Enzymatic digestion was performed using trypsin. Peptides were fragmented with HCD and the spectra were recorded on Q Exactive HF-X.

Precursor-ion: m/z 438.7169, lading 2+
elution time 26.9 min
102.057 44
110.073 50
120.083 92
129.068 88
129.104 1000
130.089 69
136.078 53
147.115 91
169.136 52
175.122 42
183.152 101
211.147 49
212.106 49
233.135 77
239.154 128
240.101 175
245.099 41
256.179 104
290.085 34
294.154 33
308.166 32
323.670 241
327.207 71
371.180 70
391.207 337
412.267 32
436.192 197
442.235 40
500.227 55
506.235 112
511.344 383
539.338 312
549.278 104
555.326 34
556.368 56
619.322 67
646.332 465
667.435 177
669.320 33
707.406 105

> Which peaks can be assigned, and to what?
147.12 is y1, 294.15 is y2, 391.21 is y3, 506.24 is y4, 619.32 is y5, 129.10 is y1-H2O, 130.09 is y1-NH3, 327.21 is y3-CH4SO, 442.24 is y4-CH4SO, 555.33 is y5-CH4SO, 240.10 is b2-H2O, 102.06 is a1

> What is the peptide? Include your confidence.
EQIDPM[Oxidation]K
Certainty: 99%
Apparently also in the isolation window: VRPSVKPIC[Carbamidomethyl]EK, charge 3, m/z 438.26; its peaks: 256.18 is b2, 436.19 is y3, 539.34 is b5, 549.28 is y4, 646.33 is y5, 667.44 is b6